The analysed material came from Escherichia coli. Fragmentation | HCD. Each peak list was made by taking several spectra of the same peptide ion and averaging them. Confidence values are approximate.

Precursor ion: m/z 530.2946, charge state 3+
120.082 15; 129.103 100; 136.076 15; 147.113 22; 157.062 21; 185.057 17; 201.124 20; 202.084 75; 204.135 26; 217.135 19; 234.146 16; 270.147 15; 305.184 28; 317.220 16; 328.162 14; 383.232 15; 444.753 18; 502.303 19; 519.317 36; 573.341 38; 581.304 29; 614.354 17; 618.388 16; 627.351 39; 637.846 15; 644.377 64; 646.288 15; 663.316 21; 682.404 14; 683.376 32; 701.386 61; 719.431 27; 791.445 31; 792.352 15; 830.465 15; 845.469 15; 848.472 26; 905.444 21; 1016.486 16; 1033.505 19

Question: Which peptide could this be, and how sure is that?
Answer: KVLTGDSPFAANALGK
Estimated confidence: 99%

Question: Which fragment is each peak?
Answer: imm(F) (120.082), y1-H2O (129.103), y1 (147.113), y2 (204.135), y3 (317.220), int AANA (328.162), y9++ (444.753), y5 (502.303), y6 (573.341), b6 (614.354), y7-NH3 (627.351), y7 (644.377), b7-H2O (683.376), b7 (701.386), y8 (791.445)

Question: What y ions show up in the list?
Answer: y1, y2, y3, y5, y6, y7, y8 and y9.

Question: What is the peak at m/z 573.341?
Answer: Peak m/z 573.341 -> y6: the last 6 residues (ANALGK), charge 1+.

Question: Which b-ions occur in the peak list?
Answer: b6 and b7.